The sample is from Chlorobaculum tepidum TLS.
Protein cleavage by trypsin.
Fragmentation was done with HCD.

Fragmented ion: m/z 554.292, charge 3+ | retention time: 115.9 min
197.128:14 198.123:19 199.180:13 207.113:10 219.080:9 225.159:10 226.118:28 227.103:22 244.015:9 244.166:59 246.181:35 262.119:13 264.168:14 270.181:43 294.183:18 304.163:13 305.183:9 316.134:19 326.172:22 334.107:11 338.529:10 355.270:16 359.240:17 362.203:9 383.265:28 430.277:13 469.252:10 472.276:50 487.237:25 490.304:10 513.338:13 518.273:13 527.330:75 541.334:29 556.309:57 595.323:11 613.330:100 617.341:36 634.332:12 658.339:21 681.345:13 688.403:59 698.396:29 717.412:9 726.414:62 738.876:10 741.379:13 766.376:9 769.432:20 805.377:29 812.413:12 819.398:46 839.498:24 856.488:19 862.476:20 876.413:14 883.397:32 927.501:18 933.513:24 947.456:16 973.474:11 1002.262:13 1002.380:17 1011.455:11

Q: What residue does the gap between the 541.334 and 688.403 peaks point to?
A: The match is phenylalanine (F): gap 147.069, residue mass 147.068.

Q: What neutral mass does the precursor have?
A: Taking the proton mass 1.00728 off the m/z and then multiplying by 3 gives 1659.854 Da.

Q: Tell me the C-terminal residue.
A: K, that is, lysine.

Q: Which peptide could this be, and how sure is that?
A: KALDLFPAM[Oxidation]GEPEVK (confident)

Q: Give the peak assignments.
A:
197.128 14 n/a
198.123 19 n/a
199.180 13 n/a
207.113 10 n/a
219.080 9 n/a
225.159 10 n/a
226.118 28 n/a
227.103 22 n/a
244.015 9 n/a
244.166 59 n/a
246.181 35 y2+
262.119 13 n/a
264.168 14 n/a
270.181 43 n/a
294.183 18 n/a
304.163 13 n/a
305.183 9 n/a
316.134 19 n/a
326.172 22 n/a
334.107 11 n/a
338.529 10 n/a
355.270 16 n/a
359.240 17 n/a
362.203 9 n/a
383.265 28 n/a
430.277 13 n/a
469.252 10 n/a
472.276 50 y4+
487.237 25 y9++
490.304 10 n/a
513.338 13 a5+
518.273 13 n/a
527.330 75 n/a
541.334 29 b5+
556.309 57 n/a
595.323 11 n/a
613.330 100 n/a
617.341 36 n/a
634.332 12 n/a
658.339 21 y6+
681.345 13 n/a
688.403 59 b6+
698.396 29 n/a
717.412 9 n/a
726.414 62 n/a
738.876 10 n/a
741.379 13 y7-CH4SO+
766.376 9 n/a
769.432 20 n/a
805.377 29 y7+
812.413 12 y8-CH4SO+
819.398 46 n/a
839.498 24 n/a
856.488 19 b8+
862.476 20 n/a
876.413 14 y8+
883.397 32 n/a
927.501 18 n/a
933.513 24 n/a
947.456 16 n/a
973.474 11 y9+
1002.262 13 n/a
1002.380 17 n/a
1011.455 11 n/a
Likely interfering peptide: GVLLLGPPGTGK (2+, m/z 554.84): b3+ 270.181, y3+ 305.183, y4+ 362.203, b4+ 383.265, y6+ 556.309, y7+ 613.330, y8+ 726.414, y9+ 839.498